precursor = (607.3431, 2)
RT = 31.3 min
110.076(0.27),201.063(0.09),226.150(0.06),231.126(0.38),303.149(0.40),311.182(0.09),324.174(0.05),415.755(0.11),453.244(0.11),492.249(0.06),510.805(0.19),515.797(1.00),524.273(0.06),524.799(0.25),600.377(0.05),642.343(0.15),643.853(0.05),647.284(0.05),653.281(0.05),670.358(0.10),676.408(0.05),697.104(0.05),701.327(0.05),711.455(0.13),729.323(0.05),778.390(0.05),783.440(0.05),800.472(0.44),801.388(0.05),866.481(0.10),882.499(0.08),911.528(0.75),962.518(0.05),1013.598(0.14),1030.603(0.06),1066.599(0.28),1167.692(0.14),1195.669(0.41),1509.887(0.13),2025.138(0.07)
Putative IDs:
1. AELRAEIKHF, 0.99
Mods: none; Share of listed intensity explained: 45%; Backbone bonds with an ion: 5 of 9; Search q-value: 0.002; Measured neutral mass: 1212.672 Da
Identified fragments: y2+ = 303.149 | y8+ = 1013.598 | b6+ = 670.358 | b7+ = 783.440 | b8+ = 911.528 | b9++ = 524.799 | y7-H2O+ = 882.499 | b4-NH3+ = 453.244 | b5-NH3+ = 524.273 | b9-H2O+ = 1030.603 | b9-H2O++ = 515.797

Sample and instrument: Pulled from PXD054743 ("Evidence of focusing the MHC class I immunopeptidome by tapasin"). Organism(s): Homo sapiens. The study asks whether the peptide-editing chaperone tapasin focuses the MHC class I peptide repertoire toward high-affinity ligands. MHC class I peptides were eluted from 721.220 cells engineered to express tapasin and one of three closely related allomorphs: HLA-B*44:02 (tapasin dependent), HLA-B*44:05 (tapasin independent) or HLA-B*44:05 W147A (tapasin dependent). The peptides of each line were fractionated into pools and analysed by mass spectrometry. Digestion protocol: none (no protease). Instrument of acquisition: TripleTOF 5600.